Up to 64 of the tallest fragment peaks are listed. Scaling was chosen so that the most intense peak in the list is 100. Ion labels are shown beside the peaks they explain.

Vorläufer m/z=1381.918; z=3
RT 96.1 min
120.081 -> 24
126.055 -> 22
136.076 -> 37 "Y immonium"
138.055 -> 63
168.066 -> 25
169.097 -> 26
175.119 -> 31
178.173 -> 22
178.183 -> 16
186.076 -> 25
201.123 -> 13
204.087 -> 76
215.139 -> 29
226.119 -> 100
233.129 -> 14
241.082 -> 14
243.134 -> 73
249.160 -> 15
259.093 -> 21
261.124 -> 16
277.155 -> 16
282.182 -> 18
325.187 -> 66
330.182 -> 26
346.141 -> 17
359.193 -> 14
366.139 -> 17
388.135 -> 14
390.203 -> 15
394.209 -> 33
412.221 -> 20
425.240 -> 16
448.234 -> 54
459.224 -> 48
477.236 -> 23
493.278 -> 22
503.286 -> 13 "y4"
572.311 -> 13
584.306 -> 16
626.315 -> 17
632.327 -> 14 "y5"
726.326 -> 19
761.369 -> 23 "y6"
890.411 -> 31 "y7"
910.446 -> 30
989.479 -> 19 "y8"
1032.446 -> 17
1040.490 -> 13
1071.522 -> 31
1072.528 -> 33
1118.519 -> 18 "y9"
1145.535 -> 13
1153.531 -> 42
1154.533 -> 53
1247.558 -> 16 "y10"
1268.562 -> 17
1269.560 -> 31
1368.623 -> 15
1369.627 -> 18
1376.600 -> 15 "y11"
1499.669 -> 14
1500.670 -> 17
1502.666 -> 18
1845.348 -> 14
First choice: (ac)-M(ox)QAM(ox)DGEVLLPALYEEEEEEEEEEEEVEEEQVEK (prob. 55%); alternatively anything else (prob. 45%)
Observed mass: 4142.732 Da

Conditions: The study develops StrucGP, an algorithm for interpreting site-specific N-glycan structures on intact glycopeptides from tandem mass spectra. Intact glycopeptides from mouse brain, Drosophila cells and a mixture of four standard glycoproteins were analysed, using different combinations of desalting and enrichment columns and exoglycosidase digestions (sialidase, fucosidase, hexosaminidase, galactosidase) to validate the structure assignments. Proteins reduced (DTT), alkylated (iodoacetamide), trypsin digested twice, desalted on C18/HLB; intact glycopeptides enriched by Oasis MAX and/or ZIC-HILIC in different orders; some treated with exoglycosidases; LC-MS/MS on Orbitrap Fusion Lumos with stepped collision energy. Sample conditions: organism: Mus musculus; material: brain; treatment: untreated; extract: MAX glycopeptide enrichment. The peptides result from digestion with trypsin. MS instrument: Orbitrap Fusion Lumos | fragmentation: HCD.